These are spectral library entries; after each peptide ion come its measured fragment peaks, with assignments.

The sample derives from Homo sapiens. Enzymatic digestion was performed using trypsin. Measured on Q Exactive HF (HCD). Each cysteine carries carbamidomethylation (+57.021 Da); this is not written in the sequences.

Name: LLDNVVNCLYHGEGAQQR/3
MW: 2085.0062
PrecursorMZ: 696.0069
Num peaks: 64
120.081 51
129.102 24
133.043 18 imm C(cam)
133.061 13
136.076 41 imm Y
147.076 12
147.113 12
159.091 10
173.128 18
175.118 19 y1
183.113 13
185.164 14
186.123 14 internal NV-CO
199.180 100 a2
201.123 19 internal LD-CO
211.143 10
213.159 12
214.118 14 internal NV
216.097 11
227.175 27 b2
229.117 11 internal LD
230.076 39 internal DN
242.149 13
325.095 9
329.145 27 internal DNV
331.197 27
342.146 10
342.201 9 b3
343.161 13 internal LDN
374.148 17 internal VNC
388.164 13 internal NCL
411.222 10
428.213 9 internal DNVV
431.231 9 y3
441.711 12 y8++
442.227 9 internal LDNV
521.232 12
529.743 20
555.312 10 b5
559.293 18 y5
618.743 9
659.800 22 y11++
688.333 8 y6
711.378 17
716.820 38 y12++
745.357 69 y7
766.355 47 y13++
771.844 10
815.888 14 y14++
821.416 19
872.911 10 y15++
873.405 12
881.485 9
882.413 64 y8
918.438 9
921.920 11
922.412 15
930.422 33 y16++
935.462 21
1045.474 49 y9
1059.466 8
1158.552 13 y10
1318.590 11 y11
1432.639 21 y12
Conf.: confident